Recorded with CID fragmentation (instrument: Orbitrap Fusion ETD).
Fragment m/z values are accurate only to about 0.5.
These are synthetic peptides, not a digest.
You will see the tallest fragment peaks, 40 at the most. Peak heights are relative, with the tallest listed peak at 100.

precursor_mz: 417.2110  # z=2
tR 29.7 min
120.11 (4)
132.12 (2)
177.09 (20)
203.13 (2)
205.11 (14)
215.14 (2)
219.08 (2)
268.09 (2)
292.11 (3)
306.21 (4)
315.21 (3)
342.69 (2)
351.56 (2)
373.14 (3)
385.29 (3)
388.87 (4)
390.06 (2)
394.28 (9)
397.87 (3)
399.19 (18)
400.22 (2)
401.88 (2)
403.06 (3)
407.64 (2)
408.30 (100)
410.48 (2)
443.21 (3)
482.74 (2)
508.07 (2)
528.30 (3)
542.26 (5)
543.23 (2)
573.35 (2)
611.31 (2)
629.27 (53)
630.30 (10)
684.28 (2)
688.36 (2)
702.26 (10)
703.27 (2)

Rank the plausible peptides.
GFSVHSSL, 99%

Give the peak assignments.
prec-H2O++: 408.30
y6: 629.27
a2: 177.09
b2: 205.11
b7: 702.26
y6 iso1: 630.30
y5: 542.26
y7++: 388.87
immonium F: 120.11
y3: 306.21
b3: 292.11
y4: 443.21
b4-H2O: 373.14
y6++: 315.21
b5: 528.30
y1: 132.12
b7 iso1: 703.27
y6-H2O: 611.31
b7-H2O: 684.28
y5 iso1: 543.23
y2: 219.08

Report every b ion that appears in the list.
b2, b3, b5 and b7.

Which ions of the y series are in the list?
y1, y2, y3, y4, y5, y6 and y7.

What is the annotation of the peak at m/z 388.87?
That peak, m/z 388.87, is y7++: the last 7 residues (FSVHSSL), charge 2+.

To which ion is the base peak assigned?
m/z 408.30 is assigned as prec-H2O++, that is, the whole peptide after loss of water.